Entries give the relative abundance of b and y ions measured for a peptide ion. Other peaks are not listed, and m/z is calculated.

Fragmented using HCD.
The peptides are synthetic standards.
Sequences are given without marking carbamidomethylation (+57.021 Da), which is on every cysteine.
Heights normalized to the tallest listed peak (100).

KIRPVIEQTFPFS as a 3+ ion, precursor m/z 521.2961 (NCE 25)
<pre>
(106.0499 16) (y1)
(253.1183 8) (y2)
(350.1711 39) (y3)
(418.7713 1) (b7(2+))
(482.8005 6) (b8(2+))
(533.3244 42) (b9(2+))
(606.8586 100) (b10(2+))
(655.3850 17) (b11(2+))
(707.4927 1) (b6)
(728.9192 17) (b12(2+))
(1065.6415 2) (b9)
(1212.7100 1) (b10)
</pre>

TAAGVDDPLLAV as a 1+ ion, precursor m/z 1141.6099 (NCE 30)
<pre>
(173.0921 15) (b2)
(244.1292 19) (b3)
(301.1506 41) (b4)
(302.2074 21) (y3)
(400.2191 44) (b5)
(512.3442 100) (y5)
(515.2460 26) (b6)
(630.2729 82) (b7)
(727.3257 16) (b8)
(840.4098 78) (b9)
(953.4938 56) (b10)
(1024.5310 21) (b11)
</pre>

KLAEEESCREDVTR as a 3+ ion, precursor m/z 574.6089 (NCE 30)
<pre>
(175.1190 5) (y1)
(242.1863 5) (b2)
(313.2234 2) (b3)
(375.2350 10) (y3)
(490.2620 1) (y4)
(511.7378 6) (y8(2+))
(576.2591 7) (y9(2+))
(619.3046 1) (y5)
(640.7804 11) (y10(2+))
(674.2959 3) (b11(2+))
(705.3017 15) (y11(2+))
(740.8203 100) (y12(2+))
(797.3623 67) (y13(2+))
</pre>

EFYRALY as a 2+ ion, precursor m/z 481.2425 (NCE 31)
<pre>
(182.0812 96) (y1)
(277.1183 5) (b2)
(295.1652 5) (y2)
(522.3035 34) (y4)
(596.2827 13) (b4)
(667.3198 18) (b5)
(685.3668 100) (y5)
(780.4039 16) (b6)
(832.4352 14) (y6)
</pre>

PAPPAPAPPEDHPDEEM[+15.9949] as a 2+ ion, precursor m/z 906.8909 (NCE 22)
<pre>
(169.0972 2) (b2)
(266.1499 5) (b3)
(434.2398 8) (b5)
(602.3297 5) (b7)
(636.2181 4) (y5)
(773.2770 1) (y6)
(822.8459 100) (y15(2+))
(858.3645 2) (y16(2+))
(1177.5636 1) (b12)
(1211.4521 5) (y10)
(1379.5420 4) (y12)
(1547.6318 1) (y14)
</pre>

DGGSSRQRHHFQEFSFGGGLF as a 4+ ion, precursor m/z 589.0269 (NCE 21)
<pre>
(166.0863 50) (y1)
(279.1703 3) (y2)
(491.2341 2) (b9(2+))
(586.2681 2) (b15(3+))
(635.2910 2) (b16(3+))
(654.2981 6) (b17(3+))
(673.3052 14) (b18(3+))
(692.3124 100) (b19(3+))
(730.0071 19) (b20(3+))
(835.3826 1) (b14(2+))
(878.8986 2) (b15(2+))
(952.4328 1) (b16(2+))
(1037.9650 35) (b19(2+))
</pre>

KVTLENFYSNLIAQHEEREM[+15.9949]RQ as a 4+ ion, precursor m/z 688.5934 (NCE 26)
<pre>
(147.0764 32) (y1)
(228.1707 6) (b2)
(329.2183 3) (b3)
(416.7318 9) (b7(2+))
(442.3024 3) (b4)
(443.8703 3) (y10(3+))
(481.5650 12) (y11(3+))
(497.2245 3) (y7(2+))
(519.2597 9) (y12(3+))
(541.7795 6) (b9(2+))
(557.2740 3) (y13(3+))
(565.7540 9) (y8(2+))
(571.3450 6) (b5)
(586.2847 9) (y14(3+))
(598.8010 6) (b10(2+))
(629.7833 18) (y9(2+))
(640.6391 6) (y15(3+))
(655.3430 18) (b11(2+))
(665.3019 100) (y10(2+))
(685.3879 21) (b6)
(721.8439 91) (y11(2+))
(778.3859 32) (y12(2+))
(808.3851 6) (y19(3+))
(832.4564 47) (b7)
(835.4073 32) (y13(2+))
(842.0677 6) (y20(3+))
(869.0991 6) (b21(3+))
(875.0905 6) (y21(3+))
(878.9234 65) (y14(2+))
(960.4551 24) (y15(2+))
(995.5197 6) (b8)
(1033.9893 3) (y16(2+))
(1082.5516 6) (b9)
(1155.5320 3) (y18(2+))
(1196.5946 12) (b10)
(1309.6787 3) (b11)
</pre>

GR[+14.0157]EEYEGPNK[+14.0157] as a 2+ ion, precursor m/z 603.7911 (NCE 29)
<pre>
(161.1284 29) (y1)
(228.1455 4) (b2)
(275.1714 2) (y2)
(372.2242 13) (y3)
(429.2456 100) (y4)
(486.2307 18) (b4)
(558.2882 9) (y5)
(649.2940 7) (b5)
(721.3515 18) (y6)
(778.3366 92) (b6)
(835.3581 32) (b7)
(850.3941 9) (y7)
(979.4367 21) (y8)
(1046.4537 33) (b9)
</pre>

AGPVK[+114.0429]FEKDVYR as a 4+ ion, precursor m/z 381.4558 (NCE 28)
<pre>
(129.0659 30) (b2)
(175.1190 12) (y1)
(226.1186 9) (b3)
(276.6425 1) (y4(2+))
(284.1661 2) (b5(2+))
(325.1870 8) (b4)
(338.1823 36) (y2)
(340.6899 16) (y5(2+))
(400.2120 4) (y8(3+))
(405.2112 9) (y6(2+))
(433.2348 5) (y9(3+))
(437.2507 34) (y3)
(465.5858 100) (y10(3+))
(478.7455 55) (y7(2+))
(484.5929 14) (y11(3+))
(552.2776 64) (y4)
(567.3250 1) (b5)
(599.8144 55) (y8(2+))
(649.3486 41) (y9(2+))
(680.3726 23) (y5)
(697.8750 5) (y10(2+))
(809.4152 10) (y6)
(956.4836 11) (y7)
</pre>

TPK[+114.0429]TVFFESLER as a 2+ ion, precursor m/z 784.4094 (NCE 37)
<pre>
(175.1190 27) (y1)
(199.1077 5) (b2)
(441.2456 29) (b3)
(504.2776 19) (y4)
(542.2933 9) (b4)
(633.3203 10) (y5)
(733.8856 29) (y11(2+))
(780.3887 21) (y6)
(927.4570 62) (y7)
(1026.5255 50) (y8)
(1127.5731 100) (y9)
(1369.7111 26) (y10)
</pre>

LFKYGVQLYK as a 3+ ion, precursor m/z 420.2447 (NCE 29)
<pre>
(147.1128 27) (y1)
(310.1761 30) (y2)
(423.2602 18) (y3)
(499.7871 37) (y8(2+))
(551.3188 15) (y4)
(552.3181 7) (b4)
(573.3213 20) (y9(2+))
(707.4086 35) (y6)
(708.4079 19) (b6)
(870.4720 100) (y7)
</pre>

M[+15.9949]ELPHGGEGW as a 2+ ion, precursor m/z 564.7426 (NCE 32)
<pre>
(205.0972 69) (y1)
(262.1186 48) (y2)
(277.0853 42) (b2)
(390.1693 41) (b3)
(505.2041 8) (y5)
(642.2631 40) (y6)
(738.3239 4) (b7)
(739.3158 100) (y7)
(852.3999 31) (y8)
(867.3665 20) (b8)
(924.3880 28) (b9)
(981.4424 13) (y9)
</pre>

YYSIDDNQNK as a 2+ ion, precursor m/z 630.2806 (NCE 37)
<pre>
(147.1128 15) (y1)
(261.1557 46) (y2)
(327.1339 54) (b2)
(389.2143 15) (y3)
(414.1660 23) (b3)
(503.2572 46) (y4)
(618.2842 46) (y5)
(733.3111 77) (y6)
(846.3952 31) (y7)
(933.4272 100) (y8)
(1096.4906 15) (y9)
</pre>

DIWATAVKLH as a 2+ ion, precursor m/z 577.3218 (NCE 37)
<pre>
(156.0768 100) (y1)
(229.1183 24) (b2)
(269.1608 48) (y2)
(284.1843 1) (y5(2+))
(334.7081 7) (y6(2+))
(370.2267 4) (y7(2+))
(397.2558 51) (y3)
(415.1976 32) (b3)
(463.2664 9) (y8(2+))
(486.2347 14) (b4)
(496.3242 31) (y4)
(567.3613 33) (y5)
(587.2824 2) (b5)
(658.3195 1) (b6)
(668.4090 60) (y6)
(739.4461 54) (y7)
(925.5254 17) (y8)
(998.5670 1) (b9)
</pre>